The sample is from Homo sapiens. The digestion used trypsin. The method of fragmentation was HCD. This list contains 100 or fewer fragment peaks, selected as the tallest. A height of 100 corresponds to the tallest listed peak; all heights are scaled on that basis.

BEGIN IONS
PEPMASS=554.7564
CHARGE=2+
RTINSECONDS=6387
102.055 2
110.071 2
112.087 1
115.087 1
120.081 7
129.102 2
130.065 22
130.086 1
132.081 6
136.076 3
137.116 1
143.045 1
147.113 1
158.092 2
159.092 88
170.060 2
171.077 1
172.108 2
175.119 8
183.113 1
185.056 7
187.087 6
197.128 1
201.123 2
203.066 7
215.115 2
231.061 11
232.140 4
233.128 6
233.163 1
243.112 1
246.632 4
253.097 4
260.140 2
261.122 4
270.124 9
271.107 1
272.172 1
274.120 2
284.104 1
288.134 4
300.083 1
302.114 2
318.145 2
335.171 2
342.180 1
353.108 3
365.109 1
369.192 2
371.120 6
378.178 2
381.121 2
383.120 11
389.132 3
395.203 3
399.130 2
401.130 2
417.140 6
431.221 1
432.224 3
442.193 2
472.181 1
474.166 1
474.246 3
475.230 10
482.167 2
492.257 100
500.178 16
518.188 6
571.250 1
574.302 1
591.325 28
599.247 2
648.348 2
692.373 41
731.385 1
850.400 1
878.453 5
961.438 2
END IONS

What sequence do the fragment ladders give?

The precursor appears at m/z 554.7564 with charge 2+; its neutral mass is 1107.498 Da.

y ladder, starting at 19.018 for water plus a proton, read from the C-terminus:
y1 175.119: +156.101 = R
y2 232.140: +57.021 = G
y3 395.203: +163.063 = Y
y4 492.257: +97.054 = P
y5 591.325: +99.068 = V
y6 692.373: +101.048 = T
y7 878.453: +186.080 = W
Step from the final y ion to the whole peptide (MH+): 230.05 = tentatively D + D

Start at 1.007 (a proton) and follow the b series from the N-terminus:
b2 231.061: +230.054 = tentatively D + D
b3 417.140: +186.079 = W
b4 518.188: +101.048 = T

Partial sequence: {230.054}WTVPYGR.

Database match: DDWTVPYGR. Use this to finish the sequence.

230.054 = DD (calculated 230.054)
Its calculated mass is 1107.499 Da, and the precursor gives 1107.498.

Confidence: 99%
Peaks accounted for:
y1 +R: 175.119
y2 +G: 232.140
y3 +Y: 395.203
y4 +P: 492.257
y4++: 246.632
y5 +V: 591.325
y6 +T: 692.373
y7 +W: 878.453
b2 +DD: 231.061
b3 +W: 417.140
b4 +T: 518.188
y1-NH3: 158.092
y2-NH3: 215.115
y3-NH3: 378.178
y4-H2O: 474.246
y4-NH3: 475.230
y5-NH3: 574.302
y7-NH3++: 431.221
b3-H2O: 399.130
b4-H2O: 500.178
b5-H2O: 599.247
a2: 203.066
internal TV-H2O: 183.113
internal VP: 197.128
internal TV: 201.123
internal PY-CO: 233.128
internal WT-CO: 260.140
internal PY: 261.122
internal WT-H2O: 270.124
internal DW-CO: 274.120
internal WT: 288.134
internal DW: 302.114
internal PYG: 318.145
imm. R-NH3: 112.087
imm. Y: 136.076
imm. W: 159.092